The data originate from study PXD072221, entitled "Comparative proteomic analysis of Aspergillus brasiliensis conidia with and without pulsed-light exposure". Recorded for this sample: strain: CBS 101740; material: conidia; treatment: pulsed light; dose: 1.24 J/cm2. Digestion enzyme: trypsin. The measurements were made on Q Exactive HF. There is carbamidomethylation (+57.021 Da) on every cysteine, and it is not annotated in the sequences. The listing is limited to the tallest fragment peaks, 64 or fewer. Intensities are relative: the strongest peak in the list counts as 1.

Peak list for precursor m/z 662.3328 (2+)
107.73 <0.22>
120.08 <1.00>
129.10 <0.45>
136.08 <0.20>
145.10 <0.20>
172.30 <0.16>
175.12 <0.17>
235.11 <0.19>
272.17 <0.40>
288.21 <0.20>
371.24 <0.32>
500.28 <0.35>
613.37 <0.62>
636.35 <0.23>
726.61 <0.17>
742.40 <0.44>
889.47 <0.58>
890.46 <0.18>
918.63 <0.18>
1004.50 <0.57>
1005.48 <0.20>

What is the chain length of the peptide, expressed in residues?
Length: 11 residues.

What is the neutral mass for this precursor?
Applying (m/z − 1.00728) × 2 yields 1322.651 Da.

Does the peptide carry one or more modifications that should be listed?
None.

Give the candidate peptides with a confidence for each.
{"ATFDFEIEVPR": "99%"}

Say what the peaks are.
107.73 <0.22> none
120.08 <1.00> immonium F
129.10 <0.45> none
136.08 <0.20> none
145.10 <0.20> a2
172.30 <0.16> none
175.12 <0.17> y1
235.11 <0.19> none
272.17 <0.40> y2
288.21 <0.20> none
371.24 <0.32> y3
500.28 <0.35> y4
613.37 <0.62> y5
636.35 <0.23> none
726.61 <0.17> none
742.40 <0.44> y6
889.47 <0.58> y7
890.46 <0.18> none
918.63 <0.18> none
1004.50 <0.57> y8
1005.48 <0.20> none